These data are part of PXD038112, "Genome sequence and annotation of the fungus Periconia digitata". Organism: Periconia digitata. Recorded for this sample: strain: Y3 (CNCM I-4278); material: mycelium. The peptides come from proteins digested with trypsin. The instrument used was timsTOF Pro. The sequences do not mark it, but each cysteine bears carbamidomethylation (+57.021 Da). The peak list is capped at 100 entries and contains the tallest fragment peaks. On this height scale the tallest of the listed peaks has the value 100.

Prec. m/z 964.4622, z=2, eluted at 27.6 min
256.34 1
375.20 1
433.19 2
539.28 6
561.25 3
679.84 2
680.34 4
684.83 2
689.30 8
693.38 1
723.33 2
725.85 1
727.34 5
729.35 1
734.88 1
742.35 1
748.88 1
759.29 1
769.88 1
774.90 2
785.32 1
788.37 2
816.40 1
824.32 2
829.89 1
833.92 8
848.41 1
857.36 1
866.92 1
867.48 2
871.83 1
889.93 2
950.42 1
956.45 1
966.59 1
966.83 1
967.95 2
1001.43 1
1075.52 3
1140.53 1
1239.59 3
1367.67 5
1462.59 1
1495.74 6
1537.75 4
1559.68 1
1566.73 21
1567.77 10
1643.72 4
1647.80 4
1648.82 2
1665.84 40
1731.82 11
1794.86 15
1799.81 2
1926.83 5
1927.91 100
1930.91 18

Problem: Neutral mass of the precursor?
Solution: (m/z − 1.00728) × 2 = 1926.910 Da.

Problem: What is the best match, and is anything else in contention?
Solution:
- IVRPDATEEEVQQAVED	99%

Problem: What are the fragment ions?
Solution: y4 = 433.19 | y5 = 561.25 | y6 = 689.30 | y7 = 788.37 | y13 = 1462.59 | y14 = 1559.68 | b10 = 1140.53 | b11 = 1239.59 | b12 = 1367.67 | b13 = 1495.74 | b14 = 1566.73 | b15 = 1665.84 | b16 = 1794.86 | b14-H2O²⁺ = 774.90 | b15-H2O = 1647.80 | b15-NH3 = 1648.82 | precursor = 1927.91

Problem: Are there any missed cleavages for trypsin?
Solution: There are none.

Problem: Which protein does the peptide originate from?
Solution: t-SNARE coiled-coil homology domain-containing protein (PDIGIT_LOCUS8961, A0A9W4UG63), residues 173 to 189.